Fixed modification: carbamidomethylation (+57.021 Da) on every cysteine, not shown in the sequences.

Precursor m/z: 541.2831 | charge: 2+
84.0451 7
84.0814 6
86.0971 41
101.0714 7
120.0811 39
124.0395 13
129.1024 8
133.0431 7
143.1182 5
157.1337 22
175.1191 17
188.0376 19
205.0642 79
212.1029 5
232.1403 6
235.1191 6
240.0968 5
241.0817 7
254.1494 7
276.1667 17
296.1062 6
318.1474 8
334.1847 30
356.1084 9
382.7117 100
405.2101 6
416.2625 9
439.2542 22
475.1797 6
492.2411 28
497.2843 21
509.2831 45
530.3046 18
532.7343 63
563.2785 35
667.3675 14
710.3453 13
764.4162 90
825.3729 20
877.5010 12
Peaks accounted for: 175.1191 -> y1 | 232.1403 -> y2 | 416.2625 -> y4 | 530.3046 -> y5 | 667.3675 -> y6 | 334.1847 -> y6++ | 764.4162 -> y7 | 382.7117 -> y7++ | 877.5010 -> y8 | 439.2542 -> y8++ | 205.0642 -> b2 | 318.1474 -> b3 | 254.1494 -> b3-CH4SO | 509.2831 -> precursor-CH4SO++ | 235.1191 -> internal-PH | 86.0971 -> imm L/I
Best candidate: GM[Oxidation]LPHNALGR
Confidence: 99%
Could also be: none
Mods: oxidation on M2
Elemental formula: C45H76N16O13S
Precursor error: +1.7 ppm
Backbone bonds with an ion: 7 of 9
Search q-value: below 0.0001
Precursor neutral mass: 1080.552 Da
Stretches of unproven order: G1-M2, A7-L8
Likely also present: QEDFASETR (2+, m/z 541.74): 276.1667 -> y2 | 405.2101 -> y3 | 492.2411 -> y4 | 563.2785 -> y5 | 710.3453 -> y6 | 825.3729 -> y7

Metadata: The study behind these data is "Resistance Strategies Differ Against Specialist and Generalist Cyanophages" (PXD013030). Sample conditions: organism: Synechococcus; treatment: cyanophage infection. The enzyme used for digestion was trypsin. Fragmentation: HCD; instrument: Q Exactive.